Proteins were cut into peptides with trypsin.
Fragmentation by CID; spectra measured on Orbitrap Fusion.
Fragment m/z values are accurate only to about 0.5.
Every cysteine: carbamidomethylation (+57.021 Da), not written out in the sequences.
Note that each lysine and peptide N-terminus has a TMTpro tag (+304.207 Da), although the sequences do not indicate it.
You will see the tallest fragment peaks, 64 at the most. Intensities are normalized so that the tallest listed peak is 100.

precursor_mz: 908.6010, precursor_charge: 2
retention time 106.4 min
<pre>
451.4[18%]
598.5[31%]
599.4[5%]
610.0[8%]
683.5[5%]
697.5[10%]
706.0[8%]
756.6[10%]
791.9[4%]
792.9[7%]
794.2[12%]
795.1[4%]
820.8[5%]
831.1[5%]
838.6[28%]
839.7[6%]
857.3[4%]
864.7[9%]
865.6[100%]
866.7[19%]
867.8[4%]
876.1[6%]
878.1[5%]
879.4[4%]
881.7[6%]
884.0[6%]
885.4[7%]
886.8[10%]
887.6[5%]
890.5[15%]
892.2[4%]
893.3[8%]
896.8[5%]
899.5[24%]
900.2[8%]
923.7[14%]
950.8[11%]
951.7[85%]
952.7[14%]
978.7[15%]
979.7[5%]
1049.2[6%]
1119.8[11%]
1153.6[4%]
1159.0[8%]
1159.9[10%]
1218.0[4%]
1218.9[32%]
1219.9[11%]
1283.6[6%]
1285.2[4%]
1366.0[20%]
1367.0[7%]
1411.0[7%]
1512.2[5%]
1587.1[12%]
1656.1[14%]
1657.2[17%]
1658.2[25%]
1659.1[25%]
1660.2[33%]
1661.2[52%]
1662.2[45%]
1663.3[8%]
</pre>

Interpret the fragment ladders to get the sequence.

Taking the precursor at m/z 908.6010 with its charge of 2+, we get a neutral mass of 1815.187 Da.

y ions, from the C-terminus, starting at water plus a proton (19.018):
y1 451.4: +432.4 = K(+304.21)
y2 598.5: +147.1 = F
y3 697.5: +99.0 = V
y5 865.6: +168.1 = a gap that fits A + P (order open)
y6 978.7: +113.1 = L/I
y7 1411.0: +432.3 = K(+304.21)
Mass difference, last y ion to MH+: 405.2 = T with the terminal +304.21

From a start of one proton (1.007), the b ions read from the N-terminal end:
b2 838.6: +837.6 = a gap that fits K(+304.21) + T, after taking off the terminal +304.21 (order open)
b3 951.7: +113.1 = L/I
b5 1119.8: +168.1 = a gap that fits A + P (order open)
b6 1218.9: +99.1 = V
b7 1366.0: +147.1 = F
Final b -> MH+ less water: 432.2 = K(+304.21)

Putting the steps together: TKL[168.1 Da]VFK. This is not a full sequence. Leu and Ile weigh the same, so both are written L.

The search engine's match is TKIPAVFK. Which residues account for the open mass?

PA weighs 168.090, for the gap of 168.1.
Peptide mass: 1815.180 Da (calculated).

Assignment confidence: secure, 99%
Ion assignments:
m/z 865.6: y5
m/z 951.7: b3
m/z 1218.9: b6
m/z 598.5: y2
m/z 838.6: b2
m/z 899.5: precursor-H2O^2
m/z 1366.0: b7
m/z 866.7: y5 M+1
m/z 451.4: y1
m/z 978.7: y6
m/z 923.7: a3
m/z 952.7: b3 M+1
m/z 1119.8: b5
m/z 1219.9: b6 M+1
m/z 697.5: y3
m/z 610.0: b6^2
m/z 706.0: y7^2
m/z 1411.0: y7
m/z 1367.0: b7 M+1
m/z 839.7: b2 M+1
m/z 820.8: b2-H2O
m/z 683.5: b7^2
m/z 979.7: y6 M+1
m/z 599.4: y2 M+1